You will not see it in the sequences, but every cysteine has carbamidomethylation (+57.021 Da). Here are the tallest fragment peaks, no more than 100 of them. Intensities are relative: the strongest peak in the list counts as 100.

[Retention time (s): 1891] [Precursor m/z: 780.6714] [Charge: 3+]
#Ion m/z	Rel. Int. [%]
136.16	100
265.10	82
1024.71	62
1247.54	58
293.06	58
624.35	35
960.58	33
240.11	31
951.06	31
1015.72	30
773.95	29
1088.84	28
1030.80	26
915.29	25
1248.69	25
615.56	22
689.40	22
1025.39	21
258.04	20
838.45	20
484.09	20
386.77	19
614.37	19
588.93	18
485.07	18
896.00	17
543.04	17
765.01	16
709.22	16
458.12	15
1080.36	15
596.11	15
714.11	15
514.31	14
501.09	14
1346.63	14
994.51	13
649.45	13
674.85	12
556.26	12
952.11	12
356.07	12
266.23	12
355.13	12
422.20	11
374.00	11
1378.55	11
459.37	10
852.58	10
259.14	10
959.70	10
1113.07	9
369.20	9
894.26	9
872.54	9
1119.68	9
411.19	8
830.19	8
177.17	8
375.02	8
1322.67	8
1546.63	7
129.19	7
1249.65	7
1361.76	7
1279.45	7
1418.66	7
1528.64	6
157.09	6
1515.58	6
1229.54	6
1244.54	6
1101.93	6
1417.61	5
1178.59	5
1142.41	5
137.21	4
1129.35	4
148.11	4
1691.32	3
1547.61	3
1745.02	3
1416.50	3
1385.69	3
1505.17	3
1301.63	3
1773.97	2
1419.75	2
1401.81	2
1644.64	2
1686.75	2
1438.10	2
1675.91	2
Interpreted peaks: 129.19: y1-H2O, 136.16: imm Y, 258.04: y2-H2O, 265.10: a2, 293.06: b2, 422.20: b3, 596.11: y10^2, 614.37: y5-H2O, 624.35: y11^2, 689.40: y6, 709.22: y13^2, 765.01: y14-H2O^2, 773.95: y14^2, 838.45: y15^2, 896.00: y16^2, 951.06: y17-H2O^2, 994.51: b8, 1024.71: y18^2, 1229.54: y11-H2O, 1247.54: y11, 1248.69: y11 iso1, 1279.45: b11, 1346.63: y12, 1417.61: y13, 1528.64: y14-H2O, 1546.63: y14, 1547.61: y14 iso1, 1675.91: y15
Plausible peptides:
1) YEEQDEEAVGEEQDGVEKEK: very high, 99%
Modified residues: none; Formula: C96H146N24O44; Theoretical neutral mass: 2338.9925 Da; Explained intensity: 50%; Backbone bonds with an ion: 11 of 19; From protein: Solute carrier family 13 (Sodium-dependent dicarboxylate transporter), member 2 (slc13a2, Q6P3L2)

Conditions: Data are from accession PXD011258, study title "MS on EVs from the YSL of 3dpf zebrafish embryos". Source species: Danio rerio. Sample conditions: material: extracellular vesicles. For digestion, trypsin was used. Setup: LTQ Orbitrap, HCD. Expect fragment mass errors of up to 0.5 m/z.